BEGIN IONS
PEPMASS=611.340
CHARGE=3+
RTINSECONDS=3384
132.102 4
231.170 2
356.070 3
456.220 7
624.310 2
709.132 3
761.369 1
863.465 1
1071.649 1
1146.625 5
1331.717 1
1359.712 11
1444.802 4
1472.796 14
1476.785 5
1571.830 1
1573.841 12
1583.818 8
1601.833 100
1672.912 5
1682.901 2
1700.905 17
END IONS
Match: SPRDPAHTVREIIEVL (confidence 0.90)
Modifications: none | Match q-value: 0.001 | Protein's organism: Homo sapiens | Order not shown by the fragments: S1-D4, P5-A6, T8-I12
Peaks accounted for: y1 at 132.10 | y2 at 231.17 | b4 at 456.22 | b6 at 624.31 | b7 at 761.37 | y9 at 1071.65 | a12 at 1331.72 | b12 at 1359.71 | a13 at 1444.80 | b13 at 1472.80 | a14 at 1573.84 | b14-H2O at 1583.82 | b14 at 1601.83 | a15 at 1672.91 | b15-H2O at 1682.90 | b15 at 1700.91

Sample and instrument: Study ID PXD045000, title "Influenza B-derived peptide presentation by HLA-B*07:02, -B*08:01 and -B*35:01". Taxon: Homo sapiens. The sample: strain: C1R.B*07:02; material: B-lymphoblastoid cells; genotype: transfected with HLA-B*07:02; treatment: uninfected; extract: HLA class I peptides immunopurified with W6/32 antibody; fraction: pool 6. The peptides under study were measured in the absence of a protease digestion step. The mass spectrometer used for acquisition was Q Exactive.